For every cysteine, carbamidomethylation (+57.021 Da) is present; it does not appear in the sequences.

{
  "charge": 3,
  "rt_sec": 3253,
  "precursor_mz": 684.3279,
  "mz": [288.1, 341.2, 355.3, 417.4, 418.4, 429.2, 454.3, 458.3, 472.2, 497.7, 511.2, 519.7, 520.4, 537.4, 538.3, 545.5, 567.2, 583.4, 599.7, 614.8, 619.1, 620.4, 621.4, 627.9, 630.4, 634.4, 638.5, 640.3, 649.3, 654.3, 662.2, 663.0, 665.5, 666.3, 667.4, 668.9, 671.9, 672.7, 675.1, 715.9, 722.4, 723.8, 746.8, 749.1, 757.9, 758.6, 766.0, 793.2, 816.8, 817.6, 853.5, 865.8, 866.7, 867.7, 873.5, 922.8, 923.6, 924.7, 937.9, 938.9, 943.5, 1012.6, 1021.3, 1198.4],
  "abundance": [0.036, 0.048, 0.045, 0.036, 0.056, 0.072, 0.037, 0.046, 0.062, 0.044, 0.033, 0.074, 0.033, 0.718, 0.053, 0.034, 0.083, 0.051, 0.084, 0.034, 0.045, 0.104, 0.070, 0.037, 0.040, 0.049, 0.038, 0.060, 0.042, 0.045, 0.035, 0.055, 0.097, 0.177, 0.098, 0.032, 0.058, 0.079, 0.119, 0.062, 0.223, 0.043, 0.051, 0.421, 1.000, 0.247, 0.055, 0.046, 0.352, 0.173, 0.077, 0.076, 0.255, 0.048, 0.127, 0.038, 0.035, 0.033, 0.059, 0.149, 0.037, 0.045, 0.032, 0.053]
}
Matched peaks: 288.1 y2+, 537.4 b6+, 538.3 b6+ isotope, 599.7 b11++, 627.9 y10++, 634.4 b7+, 665.5 b12++, 722.4 y6+, 749.1 y12-H2O++, 757.9 y12++, 816.8 b15++, 853.5 y7+, 873.5 b16-H2O++, 938.9 b17++, 1012.6 b10+
Possible identities:
  APSPAIPYSQWMTDSMIR (0.90)
Modified residues: none | Chemical formula: C91H139N23O27S2 | Calculated mass: 2049.9652 Da | Precursor error: -1.6 ppm | Backbone bonds with an ion: 9 of 17 | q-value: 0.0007

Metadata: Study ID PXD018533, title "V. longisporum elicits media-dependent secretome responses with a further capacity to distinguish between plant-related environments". The specimen is from Verticillium longisporum. Conditions of this sample: strain: Vl43; material: culture supernatant (exoproteome); medium: simulated xylem medium; time: 4 days in test medium after 4 days pre-culture. The protease used was trypsin. Fragmentation: CID; instrument: LTQ Orbitrap Velos. MS2 resolution: low (0.5 m/z tolerance).